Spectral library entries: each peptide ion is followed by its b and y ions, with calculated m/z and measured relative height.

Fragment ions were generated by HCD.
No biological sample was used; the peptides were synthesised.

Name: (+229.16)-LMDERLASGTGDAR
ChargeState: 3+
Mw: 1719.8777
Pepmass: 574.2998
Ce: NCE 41
masses: [175.119, 246.156, 343.254, 418.204, 437.736, 474.295, 502.268, 519.252, 566.789, 576.274, 589.322, 601.824, 663.306, 680.858, 718.364, 734.343, 738.372, 847.427]
heights: [23, 100, 8, 1, 4, 7, 2, 1, 12, 4, 29, 2, 7, 2, 3, 6, 9, 4]
label: ["y1", "y2", "b1", "y4", "b5^2", "b2", "y10^2", "y5", "y11^2", "y6", "b3", "b9^2", "y7", "b11^2", "b4", "y8", "b12^2", "y9"]

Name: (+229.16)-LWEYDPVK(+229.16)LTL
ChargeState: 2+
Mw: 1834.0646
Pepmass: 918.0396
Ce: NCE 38
masses: [343.254, 529.334, 658.376, 703.492, 745.426, 801.968, 821.440, 852.492, 899.613, 936.466, 1014.640, 1033.519, 1132.588, 1177.703, 1306.746, 1492.825]
heights: [67, 25, 37, 24, 48, 18, 11, 8, 100, 94, 12, 3, 7, 8, 7, 7]
label: ["b1", "b2", "b3", "y4", "b8^2", "b9^2", "b4", "b10^2", "y6", "b5", "y7", "b6", "b7", "y8", "y9", "y10"]

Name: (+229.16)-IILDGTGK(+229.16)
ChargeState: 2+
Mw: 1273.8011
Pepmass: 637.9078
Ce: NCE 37
masses: [343.254, 376.276, 433.297, 456.338, 534.345, 569.422, 591.366, 684.449, 706.393, 741.471, 819.477, 842.518, 899.540, 932.561]
heights: [93, 13, 22, 58, 10, 23, 100, 68, 41, 9, 48, 9, 4, 57]
label: ["b1", "y1", "y2", "b2", "y3", "b3", "y4", "b4", "y5", "b5", "y6", "b6", "b7", "y7"]

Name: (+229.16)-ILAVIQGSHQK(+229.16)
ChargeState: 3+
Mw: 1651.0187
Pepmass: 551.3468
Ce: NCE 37
masses: [321.200, 343.254, 364.716, 376.276, 393.227, 456.338, 457.256, 504.334, 513.798, 527.375, 563.333, 574.853, 598.851, 626.444, 638.882, 641.393, 655.393, 728.425, 739.528, 785.447, 867.586, 913.505, 924.608, 1011.640, 1026.589, 1125.658]
heights: [32, 16, 7, 44, 11, 18, 3, 64, 5, 64, 2, 3, 2, 100, 5, 21, 5, 9, 33, 30, 11, 10, 9, 12, 6, 2]
label: ["y3^2", "b1", "y4^2", "y1", "y5^2", "b2", "y6^2", "y2", "y7^2", "b3", "y8^2", "b9^2", "y9^2", "b4", "b10^2", "y3", "y10^2", "y4", "b5", "y5", "b6", "y6", "b7", "b8", "y7", "y8"]

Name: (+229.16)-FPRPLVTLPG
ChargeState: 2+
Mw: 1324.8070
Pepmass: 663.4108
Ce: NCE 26
masses: [173.092, 286.176, 377.239, 420.768, 470.303, 520.826, 577.368, 625.895, 630.393, 939.598, 949.583, 1040.645, 1153.729]
heights: [57, 5, 13, 2, 4, 14, 100, 17, 2, 4, 22, 10, 55]
label: ["y2", "y3", "b1", "b5^2", "b6^2", "b7^2", "b8^2", "b9^2", "b3", "b6", "y9", "b7", "b8"]

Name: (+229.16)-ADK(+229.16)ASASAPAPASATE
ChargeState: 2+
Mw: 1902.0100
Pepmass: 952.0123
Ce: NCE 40
masses: [148.060, 249.108, 301.207, 320.145, 407.177, 416.234, 575.267, 580.837, 629.364, 646.304, 664.882, 713.409, 743.357, 748.927, 773.492, 792.443, 844.529, 931.561, 1002.598, 1089.630, 1160.668, 1257.720, 1328.757]
heights: [8, 23, 4, 1, 2, 25, 22, 100, 30, 1, 70, 5, 2, 10, 11, 4, 10, 10, 14, 23, 21, 4, 9]
label: ["y1", "y2", "b1", "y3", "y4", "b2", "y6", "b8^2", "b9^2", "y7", "b10^2", "b11^2", "y8", "b12^2", "b3", "b13^2", "b4", "b5", "b6", "b7", "b8", "b9", "b10"]

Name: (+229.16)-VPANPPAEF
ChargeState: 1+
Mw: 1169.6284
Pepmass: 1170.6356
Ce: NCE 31
masses: [295.129, 329.239, 426.291, 463.219, 497.328, 560.271, 611.371, 674.314, 708.424, 842.404, 876.514, 1005.557]
heights: [1, 45, 4, 10, 13, 100, 52, 5, 8, 16, 2, 5]
label: ["y2", "b1", "b2", "y4", "b3", "y5", "b4", "y6", "b5", "y8", "b7", "b8"]

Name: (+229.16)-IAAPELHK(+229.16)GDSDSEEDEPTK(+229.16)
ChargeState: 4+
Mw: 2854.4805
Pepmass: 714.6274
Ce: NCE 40
masses: [239.165, 287.692, 343.254, 376.276, 414.291, 440.280, 477.323, 481.287, 485.328, 497.629, 526.640, 564.982, 574.376, 582.381, 593.993, 637.007, 659.916, 703.419, 711.424, 718.364, 745.940, 818.446, 824.508, 846.970, 947.488, 961.567, 1077.042]
heights: [2, 20, 28, 61, 37, 5, 71, 4, 68, 9, 5, 14, 100, 3, 4, 4, 8, 11, 54, 6, 9, 9, 30, 8, 4, 4, 3]
label: ["y2^2", "y3^2", "b1", "y1", "b2", "b8^3", "y2", "b7^2", "b3", "b10^3", "b11^3", "b12^3", "y3", "b4", "b13^3", "b14^3", "b8^2", "y4", "b5", "b16^3", "b10^2", "y5", "b6", "b12^2", "y6", "b7", "b16^2"]